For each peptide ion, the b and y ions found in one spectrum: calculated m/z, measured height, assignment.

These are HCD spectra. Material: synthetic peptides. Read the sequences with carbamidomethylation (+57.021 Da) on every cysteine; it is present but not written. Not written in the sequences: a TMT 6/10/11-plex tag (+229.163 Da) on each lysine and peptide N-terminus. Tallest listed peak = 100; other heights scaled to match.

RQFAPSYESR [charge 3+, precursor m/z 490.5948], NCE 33
175.119[18] y1
193.639[6] b1²⁺
257.669[10] b2²⁺
262.151[82] y2
331.203[13] b3²⁺
366.721[30] b4²⁺
369.674[30] y6²⁺
386.271[6] b1
391.194[5] y3
405.193[2] y7²⁺
415.248[5] b5²⁺
458.764[21] b6²⁺
540.295[25] b7²⁺
554.257[10] y4
604.817[100] b8²⁺
641.289[19] y5
648.333[14] b9²⁺
661.398[2] b3
732.435[6] b4
738.342[55] y6
809.379[6] y7
916.520[2] b6
956.447[3] y8
1079.583[1] b7
1084.506[1] y9

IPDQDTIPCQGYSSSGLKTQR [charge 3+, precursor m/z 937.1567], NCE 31
175.119[6] y1
303.178[2] y2
343.254[82] b1
404.225[3] y3
440.307[1] b2
466.298[2] y6²⁺
509.814[2] y7²⁺
553.330[2] y8²⁺
555.334[24] b3
596.846[2] y9²⁺
678.378[2] y10²⁺
683.393[3] b4
706.888[3] y11²⁺
761.483[2] y4
770.918[4] y12²⁺
798.419[19] b5
850.933[2] y13²⁺
899.467[100] b6
956.001[4] y15²⁺
1006.525[20] y16²⁺
1012.551[40] b7
1018.621[4] y7
1064.039[3] y17²⁺
1105.653[5] y8
1128.068[22] y18²⁺
1185.582[2] y19²⁺
1192.685[9] y9
1203.622[3] b18²⁺
1234.108[79] y20²⁺
1269.635[2] b9
1318.176[5] b20²⁺
1355.748[3] y10
1397.693[1] b10
1412.770[6] y11
1540.828[2] y12
1700.859[1] y13
1797.911[14] y14

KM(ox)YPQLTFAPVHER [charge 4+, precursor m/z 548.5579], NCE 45
175.119[50] y1
270.648[3] y4²⁺
294.218[22] b1²⁺
304.162[16] y2
319.174[14] y5²⁺
354.693[2] y6²⁺
367.735[54] b2²⁺
441.220[44] y3
449.267[100] b3²⁺
497.793[6] b4²⁺
540.289[28] y4
561.823[90] b5²⁺
618.365[18] b6²⁺
637.342[90] y5
668.889[7] b7²⁺
708.379[23] y6
734.464[2] b2
742.423[1] b8²⁺
855.447[20] y7
897.527[3] b3
956.495[10] y8
1069.579[1] y9
1122.638[1] b5

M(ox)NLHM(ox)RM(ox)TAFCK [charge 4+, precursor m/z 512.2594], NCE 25
268.657[25] y2²⁺
342.191[27] y3²⁺
371.199[14] b4²⁺
376.276[55] y1
377.206[1] b1
397.859[2] b7³⁺
431.542[16] b8³⁺
444.717[3] b5²⁺
455.221[70] b9³⁺
481.568[7] y9³⁺
491.249[22] b2
501.751[4] y6²⁺
504.244[33] b10³⁺
519.263[4] y10³⁺
536.306[100] y2
557.277[1] y11³⁺
557.587[7] b11³⁺
579.802[6] y7²⁺
604.333[12] b3
646.809[5] b8²⁺
653.319[25] y8²⁺
682.328[38] b9²⁺
683.375[68] y3
721.849[14] y9²⁺
754.412[5] y4
755.862[13] b10²⁺
855.460[2] y5